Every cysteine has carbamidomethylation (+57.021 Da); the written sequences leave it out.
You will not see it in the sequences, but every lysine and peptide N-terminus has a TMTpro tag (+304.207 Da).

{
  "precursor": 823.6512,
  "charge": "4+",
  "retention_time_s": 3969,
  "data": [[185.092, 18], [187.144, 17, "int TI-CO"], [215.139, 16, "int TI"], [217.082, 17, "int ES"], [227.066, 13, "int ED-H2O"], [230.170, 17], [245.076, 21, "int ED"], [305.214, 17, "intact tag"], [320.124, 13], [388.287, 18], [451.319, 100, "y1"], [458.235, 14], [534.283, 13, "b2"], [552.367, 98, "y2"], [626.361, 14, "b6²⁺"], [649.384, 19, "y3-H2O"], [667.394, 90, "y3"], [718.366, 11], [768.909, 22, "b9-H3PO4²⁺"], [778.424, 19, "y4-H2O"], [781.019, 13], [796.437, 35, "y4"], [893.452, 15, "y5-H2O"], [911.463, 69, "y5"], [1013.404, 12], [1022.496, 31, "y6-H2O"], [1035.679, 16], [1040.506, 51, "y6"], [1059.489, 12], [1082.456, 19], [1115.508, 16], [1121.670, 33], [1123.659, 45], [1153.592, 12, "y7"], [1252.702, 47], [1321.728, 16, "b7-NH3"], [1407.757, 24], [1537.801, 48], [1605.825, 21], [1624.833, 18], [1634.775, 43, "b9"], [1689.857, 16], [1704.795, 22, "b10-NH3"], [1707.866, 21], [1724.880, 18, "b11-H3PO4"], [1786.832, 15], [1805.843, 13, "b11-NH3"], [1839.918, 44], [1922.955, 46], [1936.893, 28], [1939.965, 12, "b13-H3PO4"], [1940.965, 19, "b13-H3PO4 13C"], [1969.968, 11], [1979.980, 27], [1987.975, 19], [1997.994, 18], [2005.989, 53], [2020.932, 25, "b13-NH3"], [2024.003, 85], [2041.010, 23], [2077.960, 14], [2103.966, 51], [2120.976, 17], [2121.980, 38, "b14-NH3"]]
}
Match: NDGVKESS[Phospho]ESTNTTIEDEDTK
Reliability: 0.55
Runners-up: NDGVKES[Phospho]SESTNTTIEDEDTK [0.20]; NDGVKESSES[Phospho]TNTTIEDEDTK [0.10]; NDGVKESSEST[Phospho]NTTIEDEDTK [0.05]
Observed mass: 3290.576 Da

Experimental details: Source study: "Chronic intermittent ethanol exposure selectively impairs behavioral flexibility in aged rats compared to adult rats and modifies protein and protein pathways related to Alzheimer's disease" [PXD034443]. Organism(s): Rattus norvegicus. Sample details: material: hippocampus; time: aged (70 weeks old at start); extract: phosphopeptide enrichment; tmt mix: ethanol gavage and water gavage rats; fraction: 11. The digestion used trypsin. Which instrument? Q Exactive HF.